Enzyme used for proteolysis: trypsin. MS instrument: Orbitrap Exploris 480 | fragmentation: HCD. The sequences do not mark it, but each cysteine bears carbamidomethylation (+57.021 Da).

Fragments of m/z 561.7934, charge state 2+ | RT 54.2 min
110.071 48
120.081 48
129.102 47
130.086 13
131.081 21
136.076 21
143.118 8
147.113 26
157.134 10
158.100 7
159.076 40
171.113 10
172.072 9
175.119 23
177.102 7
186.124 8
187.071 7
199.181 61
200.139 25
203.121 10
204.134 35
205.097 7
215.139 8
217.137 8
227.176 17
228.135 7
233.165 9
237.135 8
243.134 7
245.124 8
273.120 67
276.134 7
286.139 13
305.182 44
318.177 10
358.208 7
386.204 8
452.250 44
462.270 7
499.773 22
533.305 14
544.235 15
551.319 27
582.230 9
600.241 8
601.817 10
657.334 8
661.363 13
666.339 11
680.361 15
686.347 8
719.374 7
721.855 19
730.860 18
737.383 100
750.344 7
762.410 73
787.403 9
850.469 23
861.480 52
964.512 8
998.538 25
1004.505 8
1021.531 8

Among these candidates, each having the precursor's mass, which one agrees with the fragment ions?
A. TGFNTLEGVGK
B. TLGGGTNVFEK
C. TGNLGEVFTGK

C fits best.

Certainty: 99%
Peaks accounted for:
120.081: imm. F
129.102: y1-H2O
130.086: y1-NH3
131.081: a2
143.118: internal LG-CO
147.113: y1
159.076: b2
171.113: internal LG
172.072: internal GN
186.124: y2-H2O
187.071: internal GE
200.139: internal NL-CO
204.134: y2
228.135: internal NL
245.124: a3
273.120: b3
286.139: internal GEV
305.182: y3
358.208: a4
386.204: b4
452.250: y4
533.305: y5-H2O
551.319: y5
680.361: y6
719.374: y7-H2O
737.383: y7
850.469: y8
964.512: y9
1004.505: y10-NH3
1021.531: y10